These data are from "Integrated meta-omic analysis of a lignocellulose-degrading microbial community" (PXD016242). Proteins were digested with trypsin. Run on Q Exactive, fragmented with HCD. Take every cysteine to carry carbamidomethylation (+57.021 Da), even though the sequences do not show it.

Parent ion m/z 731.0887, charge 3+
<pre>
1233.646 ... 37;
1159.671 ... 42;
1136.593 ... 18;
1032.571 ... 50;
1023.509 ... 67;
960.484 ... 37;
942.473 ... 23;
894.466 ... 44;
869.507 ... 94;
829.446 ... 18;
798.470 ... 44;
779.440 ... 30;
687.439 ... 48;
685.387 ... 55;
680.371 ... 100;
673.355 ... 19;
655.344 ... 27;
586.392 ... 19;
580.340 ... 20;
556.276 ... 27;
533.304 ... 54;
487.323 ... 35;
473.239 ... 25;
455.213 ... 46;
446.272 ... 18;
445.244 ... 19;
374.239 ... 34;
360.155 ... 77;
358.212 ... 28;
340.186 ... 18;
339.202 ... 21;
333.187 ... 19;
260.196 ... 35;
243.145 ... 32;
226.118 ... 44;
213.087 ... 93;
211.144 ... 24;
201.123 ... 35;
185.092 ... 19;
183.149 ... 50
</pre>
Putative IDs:
1. KTQVLDIAYPDFITVLNKL 90%
PTMs: none | Monoisotopic mass: 2190.2300 Da | Explained intensity: 42% | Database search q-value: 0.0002 | Taxon: Acetivibrio thermocellus | Observed mass: 2190.244 Da
Annotated peaks:
<pre>
1233.646 ... 37 = none;
1159.671 ... 42 = y10;
1136.593 ... 18 = none;
1032.571 ... 50 = b9;
1023.509 ... 67 = none;
960.484 ... 37 = none;
942.473 ... 23 = none;
894.466 ... 44 = none;
869.507 ... 94 = b8;
829.446 ... 18 = none;
798.470 ... 44 = b7;
779.440 ... 30 = none;
687.439 ... 48 = y6;
685.387 ... 55 = b6;
680.371 ... 100 = none;
673.355 ... 19 = int PDFITV;
655.344 ... 27 = none;
586.392 ... 19 = y5;
580.340 ... 20 = y10 2+;
556.276 ... 27 = none;
533.304 ... 54 = none;
487.323 ... 35 = y4;
473.239 ... 25 = int PDFI;
455.213 ... 46 = none;
446.272 ... 18 = none;
445.244 ... 19 = int IAYP;
374.239 ... 34 = y3;
360.155 ... 77 = int PDF;
358.212 ... 28 = b3;
340.186 ... 18 = none;
339.202 ... 21 = none;
333.187 ... 19 = none;
260.196 ... 35 = y2;
243.145 ... 32 = none;
226.118 ... 44 = none;
213.087 ... 93 = none;
211.144 ... 24 = none;
201.123 ... 35 = none;
185.092 ... 19 = none;
183.149 ... 50 = none
</pre>
Likely also present: EVDKPFLMPIEDVFSITGR/3 at m/z 731.71, with 333.187 = y3; 446.272 = y4; 533.304 = y5; 680.371 = y6; 779.440 = y7; 829.446 = b7; 894.466 = y8; 960.484 = b8; 1023.509 = y9; 1136.593 = y10; 1233.646 = y11